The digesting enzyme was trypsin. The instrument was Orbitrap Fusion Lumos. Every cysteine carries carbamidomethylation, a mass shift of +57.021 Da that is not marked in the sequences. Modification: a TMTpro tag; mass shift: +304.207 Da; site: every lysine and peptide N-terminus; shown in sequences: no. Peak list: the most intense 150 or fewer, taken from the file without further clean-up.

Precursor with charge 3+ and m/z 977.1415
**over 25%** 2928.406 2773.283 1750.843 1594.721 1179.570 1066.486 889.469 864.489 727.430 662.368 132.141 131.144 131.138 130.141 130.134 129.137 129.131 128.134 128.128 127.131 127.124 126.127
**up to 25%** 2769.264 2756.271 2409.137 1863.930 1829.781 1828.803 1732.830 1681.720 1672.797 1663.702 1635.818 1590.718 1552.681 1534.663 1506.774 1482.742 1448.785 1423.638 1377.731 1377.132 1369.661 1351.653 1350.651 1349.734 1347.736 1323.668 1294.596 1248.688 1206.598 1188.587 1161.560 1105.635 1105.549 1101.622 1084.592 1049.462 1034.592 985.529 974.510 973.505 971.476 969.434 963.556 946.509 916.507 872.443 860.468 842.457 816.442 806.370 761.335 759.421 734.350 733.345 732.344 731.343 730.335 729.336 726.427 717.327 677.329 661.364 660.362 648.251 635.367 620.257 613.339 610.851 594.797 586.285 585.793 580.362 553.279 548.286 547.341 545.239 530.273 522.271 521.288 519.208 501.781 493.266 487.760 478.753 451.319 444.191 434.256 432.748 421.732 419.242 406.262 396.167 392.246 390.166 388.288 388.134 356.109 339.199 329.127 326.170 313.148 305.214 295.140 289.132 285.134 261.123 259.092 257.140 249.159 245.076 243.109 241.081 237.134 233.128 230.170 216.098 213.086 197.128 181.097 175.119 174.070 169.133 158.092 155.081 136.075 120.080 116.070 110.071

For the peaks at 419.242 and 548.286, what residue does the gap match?
Measured gap 129.044 versus residue mass 129.043: a match to glutamate (E).

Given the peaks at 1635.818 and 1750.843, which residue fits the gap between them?
A gap of 115.025 fits aspartate (D), residue mass 115.027.

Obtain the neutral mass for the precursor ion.
Subtract 1.00728 from the m/z and multiply the result by 3: 2928.403 Da.

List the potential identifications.
* SERPDLVFEEEDLPYEEEIMR (prob. 99%)

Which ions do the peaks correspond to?
imm F: 120.080
reporter ion: 126.127
reporter ion: 127.124
reporter ion: 127.131
reporter ion: 128.128
reporter ion: 128.134
reporter ion: 129.131
reporter ion: 129.137
reporter ion: 130.134
reporter ion: 130.141
reporter ion: 131.138
reporter ion: 131.144
reporter ion: 132.141
imm Y: 136.075
y1-NH3: 158.092
y1: 175.119
internal PD: 213.086
internal PY-CO: 233.128
internal EE-H2O: 241.081
internal ED: 245.076
internal EE: 259.092
internal PY: 261.123
y2-NH3: 289.132
intact tag: 305.214
internal PDL: 326.170
b3(2+): 339.199
internal EEE: 388.134
internal PYE: 390.166
b1: 392.246
y3: 419.242
b6-NH3(2+): 493.266
b6(2+): 501.781
internal PYEE: 519.208
b2: 521.288
y4-H2O: 530.273
y4: 548.286
internal PYEEE: 648.251
b3-NH3: 660.362
y5: 677.329
internal PYEEEI: 761.335
y6: 806.370
b5-NH3: 872.443
b5: 889.469
y7: 969.434
b6-NH3: 985.529
y8-NH3: 1049.462
y8: 1066.486
b7-NH3: 1084.592
b7: 1101.622
y9-H2O: 1161.560
y9: 1179.570
b8: 1248.688
y10: 1294.596
a9: 1349.734
b9: 1377.731
y11: 1423.638
b10: 1506.774
y12-H2O: 1534.663
y12: 1552.681
b11: 1635.818
y13-H2O: 1663.702
y13: 1681.720
b12-H2O: 1732.830
b12: 1750.843
y14: 1828.803
b13: 1863.930
y19: 2409.137
Likely also present: ELDPTNMTYITNQAAVHFEK (3+), giving y1 451.319, b2 547.341, y2 580.362, b3 662.368, y3 727.430, b4 759.421, b5 860.468, y4 864.489, y5 963.556, b6 974.510, y6 1034.592, b7 1105.549, y7 1105.635, b8 1206.598, y9 1347.736, b9 1369.661, y10 1448.785, b10 1482.742